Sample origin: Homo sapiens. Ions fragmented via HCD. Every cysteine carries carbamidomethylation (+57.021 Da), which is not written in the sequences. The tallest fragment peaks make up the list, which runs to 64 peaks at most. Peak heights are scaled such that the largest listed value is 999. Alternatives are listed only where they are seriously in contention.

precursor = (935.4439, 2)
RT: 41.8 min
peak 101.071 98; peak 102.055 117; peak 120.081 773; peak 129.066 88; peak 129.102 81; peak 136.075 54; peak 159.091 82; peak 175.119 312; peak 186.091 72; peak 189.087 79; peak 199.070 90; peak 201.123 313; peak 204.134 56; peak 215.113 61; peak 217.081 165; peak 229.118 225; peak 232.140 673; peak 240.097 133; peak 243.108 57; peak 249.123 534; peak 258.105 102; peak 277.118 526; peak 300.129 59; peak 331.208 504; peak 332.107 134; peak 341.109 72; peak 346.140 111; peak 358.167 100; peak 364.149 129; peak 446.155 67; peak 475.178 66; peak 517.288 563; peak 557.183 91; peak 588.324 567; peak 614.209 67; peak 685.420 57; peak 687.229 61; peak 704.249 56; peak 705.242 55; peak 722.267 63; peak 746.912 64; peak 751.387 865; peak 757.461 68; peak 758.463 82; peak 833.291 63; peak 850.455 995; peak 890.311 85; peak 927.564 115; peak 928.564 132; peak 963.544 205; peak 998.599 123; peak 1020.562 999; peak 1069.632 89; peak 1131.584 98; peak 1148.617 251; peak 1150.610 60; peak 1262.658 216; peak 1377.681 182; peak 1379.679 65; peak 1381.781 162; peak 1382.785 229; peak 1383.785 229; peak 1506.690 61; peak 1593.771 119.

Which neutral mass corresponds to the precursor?
A neutral mass of 1868.873 Da follows from (m/z − 1.00728) × 2.

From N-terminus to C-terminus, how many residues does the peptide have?
16 residues long.

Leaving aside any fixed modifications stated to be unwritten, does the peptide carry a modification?
No.

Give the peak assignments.
175.12 is y1; 232.14 is y2; 331.21 is y3; 517.29 is y4; 588.32 is y5; 751.39 is y6; 850.46 is y7; 963.54 is y8; 1020.56 is y9; 1148.62 is y10; 1262.66 is y11; 1377.68 is y12; 1593.77 is y14; 277.12 is b2; 364.15 is b3; 722.27 is b6; 215.11 is y2-NH3; 1131.58 is y10-NH3; 346.14 is b3-H2O; 475.18 is b4-H2O; 704.25 is b6-H2O; 833.29 is b7-NH3; 890.31 is b8-NH3; 249.12 is a2; 189.09 is internal ES-CO; 199.07 is internal ES-H2O; 217.08 is internal ES; 243.11 is internal NQ; 300.13 is internal NQG; 332.11 is internal SED; 101.07 is imm Q; 102.06 is imm E; 120.08 is imm F; 136.08 is imm Y; 159.09 is imm W

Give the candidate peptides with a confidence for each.
FESEDNQGIVYAWVGR
Posterior probability: 0.99

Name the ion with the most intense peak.
Ion: y9. m/z: 1020.562. Corresponds to the last 9 residues (GIVYAWVGR), charge 1+.

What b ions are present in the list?
b2, b3 and b6.

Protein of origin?
Protein flightless-1 homolog (FLII, Q13045), residues 1092 to 1107.